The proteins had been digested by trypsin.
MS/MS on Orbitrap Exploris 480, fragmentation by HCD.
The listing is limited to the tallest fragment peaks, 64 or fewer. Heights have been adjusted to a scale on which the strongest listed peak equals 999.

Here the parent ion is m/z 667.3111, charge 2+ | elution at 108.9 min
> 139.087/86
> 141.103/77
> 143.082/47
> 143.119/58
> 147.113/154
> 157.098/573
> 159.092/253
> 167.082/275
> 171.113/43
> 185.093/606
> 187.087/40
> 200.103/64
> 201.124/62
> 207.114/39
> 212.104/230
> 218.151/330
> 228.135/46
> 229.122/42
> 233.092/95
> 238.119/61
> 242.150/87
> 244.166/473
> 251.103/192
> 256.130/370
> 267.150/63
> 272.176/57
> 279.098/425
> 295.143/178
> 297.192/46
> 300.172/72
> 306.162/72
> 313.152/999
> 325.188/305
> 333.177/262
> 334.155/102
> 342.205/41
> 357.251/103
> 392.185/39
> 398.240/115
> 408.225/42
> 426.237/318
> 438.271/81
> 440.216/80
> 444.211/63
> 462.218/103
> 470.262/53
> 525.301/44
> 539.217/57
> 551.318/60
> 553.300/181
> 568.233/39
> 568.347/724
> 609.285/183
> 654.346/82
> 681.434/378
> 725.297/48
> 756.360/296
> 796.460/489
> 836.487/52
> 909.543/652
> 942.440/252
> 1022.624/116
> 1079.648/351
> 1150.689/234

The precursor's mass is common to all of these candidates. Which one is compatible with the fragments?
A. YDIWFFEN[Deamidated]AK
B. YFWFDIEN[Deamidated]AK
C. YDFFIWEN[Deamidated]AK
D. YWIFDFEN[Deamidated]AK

Answer: A

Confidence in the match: confident
Labelled peaks: y1+ +K (147.113) | y2+ +A (218.151) | y3+ +N[Deamidated] (333.177) | y4+ +E (462.218) | y5+ +F (609.285) | y6+ +F (756.360) | y7+ +W (942.440) | b2+ +YD (279.098) | b3+ +I (392.185) | y2-NH3+ (201.124) | y4-H2O+ (444.211) | a2+ (251.103) | int(FFEN[Deamidated]) (539.217) | Imm-W (159.092)